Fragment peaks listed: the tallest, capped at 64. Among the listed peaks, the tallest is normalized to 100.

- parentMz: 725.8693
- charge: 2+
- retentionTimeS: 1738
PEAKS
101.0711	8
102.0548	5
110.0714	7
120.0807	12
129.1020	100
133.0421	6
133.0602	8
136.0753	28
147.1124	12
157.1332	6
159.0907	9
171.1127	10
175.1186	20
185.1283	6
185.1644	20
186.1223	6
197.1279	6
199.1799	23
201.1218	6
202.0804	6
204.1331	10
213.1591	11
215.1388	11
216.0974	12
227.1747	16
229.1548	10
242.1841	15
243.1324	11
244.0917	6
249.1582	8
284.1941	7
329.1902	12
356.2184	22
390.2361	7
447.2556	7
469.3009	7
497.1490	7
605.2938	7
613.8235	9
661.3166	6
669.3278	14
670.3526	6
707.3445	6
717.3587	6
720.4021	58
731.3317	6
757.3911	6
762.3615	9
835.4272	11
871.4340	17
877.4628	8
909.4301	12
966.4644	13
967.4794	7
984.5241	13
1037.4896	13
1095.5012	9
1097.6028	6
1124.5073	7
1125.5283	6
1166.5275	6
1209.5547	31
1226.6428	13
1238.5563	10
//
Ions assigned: y1 (175.1186) | y5 (661.3166) | y6 (762.3615) | y7 (909.4301) | y8 (1037.4896) | y10 (1238.5563) | b2 (213.1591) | a2 (185.1644) | imm(Q) (101.0711) | imm(E) (102.0548) | imm(F) (120.0807)
Possible identities:
1. VLNSQFTDEELR	90%
Precursor error: +9.7 ppm
Explained intensity: 16%
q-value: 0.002
Observed mass: 1449.724 Da
Probable co-eluting peptide: IKNEMDPSLTFR [z=2] - b2 (242.1841) | y6 (720.4021) | y7 (835.4272) | y8 (966.4644) | y10 (1209.5547)

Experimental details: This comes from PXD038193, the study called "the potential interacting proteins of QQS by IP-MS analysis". This one is from Arabidopsis thaliana. Conditions of this sample: material: anthers; time: flower stage 12-15; genotype: QQS overexpression (35S:QQS-Flag); extract: anti-FLAG immunoprecipitation. The proteins were cleaved with trypsin. Spectra were recorded on LTQ using HCD fragmentation.